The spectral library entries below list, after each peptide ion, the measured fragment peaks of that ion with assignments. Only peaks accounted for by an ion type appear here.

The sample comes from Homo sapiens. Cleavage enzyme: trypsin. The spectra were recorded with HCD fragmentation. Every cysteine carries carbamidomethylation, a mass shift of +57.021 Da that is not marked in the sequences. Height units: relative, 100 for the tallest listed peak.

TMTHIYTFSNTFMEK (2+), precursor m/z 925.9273
110.072 32 imm H
120.081 15 imm F
129.102 10 y1-H2O
130.086 7 y1-NH3
147.113 12 y1
205.101 11 a2
211.119 11 int. TH-CO
221.103 5 int. TH-H2O
221.128 3 int. TF-CO
223.156 17 int. HI-CO
233.096 11 b2
239.114 29 int. TH
249.123 3 int. TF
251.150 16 int. HI
258.145 18 y2-H2O
261.091 4 int. ME
276.156 13 y2
285.119 3 int. SNT-H2O
303.130 2 int. SNT
334.143 4 b3
334.188 3 int. THI-H2O
352.198 20 int. THI
370.155 4 int. MTH
407.196 24 y3
443.207 28 a4
450.199 3 int. TFSN
453.192 26 b4-H2O
471.202 75 b4
483.239 3 int. MTHI
554.265 19 y4
556.292 28 a5
566.276 10 b5-H2O
584.287 53 b5
640.294 11 b11-H2O^2
649.299 8 b11^2
655.313 11 y5
714.316 3 b12-NH3^2
719.358 4 a6
729.341 5 b6-H2O
747.349 18 b6
750.360 2 y12-H2O^2
752.331 3 y6-NH3
759.358 19 y12^2
769.355 8 y6
809.883 9 y13^2
830.386 8 b7-H2O
844.359 3 b14-NH3^2
848.397 7 b7
856.387 19 y7
916.920 8 precursor-H2O^2
977.455 6 b8-H2O
995.465 6 b8
1003.456 21 y8
1064.489 3 b9-H2O
1082.499 4 b9
1086.492 4 y9-H2O
1104.503 37 y9
1178.532 2 b10-H2O
1196.544 3 b10
1249.557 8 y10-H2O
1267.568 100 y10
1279.577 7 b11-H2O
1297.597 6 b11
1362.640 3 y11-H2O
1363.627 3 y11-NH3
1380.651 37 y11
1426.648 5 b12-H2O
1444.662 4 b12
1517.707 6 y12
1575.692 3 b13
1618.772 3 y13
1704.748 3 b14
Conf.: 99%

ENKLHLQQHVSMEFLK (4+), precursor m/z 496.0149
110.072 71 imm H
120.081 63 imm F
129.103 45 y1-H2O
130.087 38 y1-NH3
147.113 39 y1
191.085 11 int. SM-CO
219.080 15 int. SM
223.156 5 int. LH-CO
226.083 6 b2-H2O
242.150 5 int. LQ
242.186 4 y2-H2O
249.123 4 int. EF-CO
251.151 13 int. LH
260.197 21 y2
261.091 11 int. ME
277.118 7 int. EF
302.664 9 b5-H2O^2
348.123 26 int. SME
407.266 25 y3
408.160 10 int. MEF
423.236 7 b7-H2O^2
467.260 17 b4-H2O
487.263 15 b8-H2O^2
491.511 21 precursor-H2O^4
491.762 39 precursor-NH3^4
492.012 22 precursor-NH3^4 iso1
499.595 4 y12^3
499.930 4 y12^3 iso1
507.269 8 int. HLQQ
518.301 6 y4-H2O
536.310 18 y4
555.795 56 b9-H2O^2
564.800 14 b9^2
604.320 23 b5-H2O
605.328 24 b10-H2O^2
614.816 6 y10-H2O^2
615.311 8 y10-NH3^2
648.845 18 b11-H2O^2
667.350 25 y5
680.361 7 y11^2
714.363 10 b12-H2O^2
717.406 10 b6-H2O
748.891 4 y12^2
754.382 100 y6
778.888 25 b13-H2O^2
779.387 27 b13-NH3^2
787.891 8 b13^2
845.466 10 b7-H2O
852.922 8 b14-NH3^2
853.446 21 y7
973.520 16 b8-H2O
990.519 5 y8
991.520 5 y8 iso1
Conf.: 99%

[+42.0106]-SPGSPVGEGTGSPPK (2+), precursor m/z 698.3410
129.102 13 y1-H2O
130.086 4 y1-NH3
147.113 7 y1
169.133 17 int. PV-CO
185.092 5 int. SP
197.128 6 int. PV
199.107 9 a2
209.092 38 b2-H2O
224.103 6 int. PGS-H2O
226.155 4 y2-H2O
227.102 6 b2
242.114 18 int. PGS
244.166 18 y2
266.114 25 b3-H2O
284.123 9 b3
323.207 8 y3-H2O
341.218 98 y3
343.160 5 a4
353.145 23 b4-H2O
371.156 14 b4
485.273 5 y5
513.266 19 y11^2
547.775 7 y12-H2O^2
586.318 9 y6
633.820 8 y14^2
643.342 13 y7
772.380 9 y8
811.393 6 y9-H2O
829.407 45 y9
928.472 16 y10
1007.518 8 y11-H2O
1025.525 100 y11
1112.556 6 y12
1152.560 4 y13-NH3
1169.578 25 y13
Conf.: 99%

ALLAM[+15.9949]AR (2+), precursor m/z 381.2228
157.134 92 a2
175.120 11 y1
185.129 43 b2
246.157 5 y2
289.161 6 y5^2
329.192 3 y3-CH4SO
393.191 18 y3
400.233 34 y4-CH4SO
464.229 65 y4
513.317 91 y5-CH4SO
577.315 100 y5
Conf.: 99%